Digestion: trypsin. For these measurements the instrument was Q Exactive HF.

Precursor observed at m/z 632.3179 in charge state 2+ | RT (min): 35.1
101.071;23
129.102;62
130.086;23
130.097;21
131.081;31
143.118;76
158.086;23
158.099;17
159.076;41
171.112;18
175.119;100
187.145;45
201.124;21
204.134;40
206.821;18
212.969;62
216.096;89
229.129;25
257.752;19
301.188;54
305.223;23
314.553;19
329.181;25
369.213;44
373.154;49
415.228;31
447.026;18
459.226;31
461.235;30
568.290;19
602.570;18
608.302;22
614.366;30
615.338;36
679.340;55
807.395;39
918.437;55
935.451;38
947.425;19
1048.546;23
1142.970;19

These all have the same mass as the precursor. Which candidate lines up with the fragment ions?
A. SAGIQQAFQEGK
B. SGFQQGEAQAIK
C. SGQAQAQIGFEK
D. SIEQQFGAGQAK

SAGIQQAFQEGK, choice A. Matches among the b and y ions: 10 for A, 0 for B, 0 for C and 2 for D.

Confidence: 99%
Fragment assignments:
101.071 → imm. Q
129.102 → y1-H2O
130.086 → y1-NH3
131.081 → a2
159.076 → b2
204.134 → y2
216.096 → b3
301.188 → a4
329.181 → b4
459.226 → y8-H2O 2+
461.235 → y4
608.302 → y5
679.340 → y6
807.395 → y7
918.437 → y8-NH3
935.451 → y8
1048.546 → y9